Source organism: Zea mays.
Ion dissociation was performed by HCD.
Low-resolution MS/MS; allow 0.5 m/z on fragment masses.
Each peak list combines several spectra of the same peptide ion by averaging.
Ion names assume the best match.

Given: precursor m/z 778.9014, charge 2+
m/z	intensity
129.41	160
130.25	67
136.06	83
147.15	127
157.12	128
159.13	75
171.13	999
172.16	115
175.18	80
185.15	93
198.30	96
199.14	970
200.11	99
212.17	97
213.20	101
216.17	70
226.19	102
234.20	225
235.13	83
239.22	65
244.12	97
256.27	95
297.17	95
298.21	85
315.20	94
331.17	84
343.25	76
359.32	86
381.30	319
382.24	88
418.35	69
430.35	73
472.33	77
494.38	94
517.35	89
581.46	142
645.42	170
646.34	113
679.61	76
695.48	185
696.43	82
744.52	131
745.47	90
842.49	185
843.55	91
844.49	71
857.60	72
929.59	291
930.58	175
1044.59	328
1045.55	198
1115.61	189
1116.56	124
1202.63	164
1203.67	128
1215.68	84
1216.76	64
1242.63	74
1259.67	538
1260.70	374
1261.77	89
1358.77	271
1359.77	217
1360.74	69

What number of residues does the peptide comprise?
It has 15 residues.

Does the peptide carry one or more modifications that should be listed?
No, there is none to report.

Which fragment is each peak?
147.15 (y1) | 171.13 (a2) | 199.14 (b2) | 216.17 (y2-H2O) | 234.20 (y2) | 381.30 (y3) | 382.24 (y3 13C) | 494.38 (y4) | 581.46 (y5) | 695.48 (y6) | 696.43 (y6 13C) | 842.49 (y7) | 843.55 (y7 13C) | 929.59 (y8) | 930.58 (y8 13C) | 1044.59 (y9) | 1115.61 (y10) | 1116.56 (y10 13C) | 1202.63 (y11) | 1203.67 (y11 13C) | 1242.63 (y12-NH3) | 1259.67 (y12) | 1260.70 (y12 13C) | 1358.77 (y13) | 1359.77 (y13 13C)

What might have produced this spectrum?
VVVGSADSFNSIFSK [0.99]

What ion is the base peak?
That peak, m/z 171.13, is a2: the first 2 residues (VV), charge 1+, minus CO.